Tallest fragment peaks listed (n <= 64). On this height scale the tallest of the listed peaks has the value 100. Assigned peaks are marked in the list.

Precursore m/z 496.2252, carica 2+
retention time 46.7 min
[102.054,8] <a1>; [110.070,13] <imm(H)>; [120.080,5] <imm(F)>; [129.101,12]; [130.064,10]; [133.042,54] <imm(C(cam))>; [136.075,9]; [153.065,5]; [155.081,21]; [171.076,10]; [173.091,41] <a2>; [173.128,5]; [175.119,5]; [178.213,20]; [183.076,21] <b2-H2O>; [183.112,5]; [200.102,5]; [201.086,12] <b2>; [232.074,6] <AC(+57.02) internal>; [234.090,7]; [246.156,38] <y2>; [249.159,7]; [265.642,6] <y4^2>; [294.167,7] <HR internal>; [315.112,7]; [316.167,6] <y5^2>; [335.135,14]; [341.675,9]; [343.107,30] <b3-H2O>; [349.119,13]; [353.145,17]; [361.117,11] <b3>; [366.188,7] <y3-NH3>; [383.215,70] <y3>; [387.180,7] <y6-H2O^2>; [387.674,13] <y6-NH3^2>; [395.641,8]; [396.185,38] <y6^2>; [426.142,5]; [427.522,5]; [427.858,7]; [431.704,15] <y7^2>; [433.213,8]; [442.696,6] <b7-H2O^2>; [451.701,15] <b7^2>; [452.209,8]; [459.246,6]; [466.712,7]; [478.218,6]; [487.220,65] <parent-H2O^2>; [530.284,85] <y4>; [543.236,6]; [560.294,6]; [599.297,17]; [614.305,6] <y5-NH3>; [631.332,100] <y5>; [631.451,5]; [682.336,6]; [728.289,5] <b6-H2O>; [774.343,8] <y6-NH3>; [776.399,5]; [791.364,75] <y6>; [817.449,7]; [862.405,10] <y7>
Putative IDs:
  EAC(+57.02)TFHRA (prob. 0.99)
Modified residues: carbamidomethylation on C3; Chemical formula: C41H62N14O13S; Calculated monoisotopic mass: 990.4341 Da; Backbone bonds with an ion: 7 of 7; Measured neutral mass: 990.436 Da

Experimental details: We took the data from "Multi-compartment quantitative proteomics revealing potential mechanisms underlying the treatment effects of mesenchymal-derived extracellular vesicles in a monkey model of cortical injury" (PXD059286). This one is from Macaca mulatta. The sample: material: depleted plasma; health: cortical injury of primary motor cortex; time: 14 days after injury (before second infusion). Digest: trypsin. Recorded with HCD fragmentation (instrument: Orbitrap Fusion Lumos).